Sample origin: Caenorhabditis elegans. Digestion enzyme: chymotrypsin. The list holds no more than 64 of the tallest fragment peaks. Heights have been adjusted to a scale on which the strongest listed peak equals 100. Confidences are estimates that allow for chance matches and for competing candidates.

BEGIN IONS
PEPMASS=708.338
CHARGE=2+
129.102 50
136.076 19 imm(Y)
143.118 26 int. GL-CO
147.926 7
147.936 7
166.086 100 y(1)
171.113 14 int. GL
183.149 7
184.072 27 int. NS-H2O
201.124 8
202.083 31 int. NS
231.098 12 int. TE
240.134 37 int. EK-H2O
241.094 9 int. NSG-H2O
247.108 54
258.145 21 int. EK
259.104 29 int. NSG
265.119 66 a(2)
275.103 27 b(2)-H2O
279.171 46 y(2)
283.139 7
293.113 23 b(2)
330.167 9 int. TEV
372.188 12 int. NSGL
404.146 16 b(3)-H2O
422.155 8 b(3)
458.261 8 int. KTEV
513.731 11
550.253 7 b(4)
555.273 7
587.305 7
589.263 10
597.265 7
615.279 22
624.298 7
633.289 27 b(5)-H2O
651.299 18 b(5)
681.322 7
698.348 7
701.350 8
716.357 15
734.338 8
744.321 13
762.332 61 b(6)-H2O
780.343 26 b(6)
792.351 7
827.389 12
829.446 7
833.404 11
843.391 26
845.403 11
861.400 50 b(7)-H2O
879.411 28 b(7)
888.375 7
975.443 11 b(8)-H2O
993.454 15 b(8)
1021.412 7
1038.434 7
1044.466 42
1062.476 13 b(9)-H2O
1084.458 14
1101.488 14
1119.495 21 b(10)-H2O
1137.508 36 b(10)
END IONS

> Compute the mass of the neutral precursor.
Applying (m/z − 1.00728) × 2 yields 1414.661 Da.

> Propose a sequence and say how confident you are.
EYEKTEVNSGLF 0.99

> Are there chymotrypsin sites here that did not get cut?
The enzyme failed to cut after Y2 and L11, giving a count of 2.

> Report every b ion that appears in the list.
b2, b3, b4, b5, b6, b7, b8 and b10.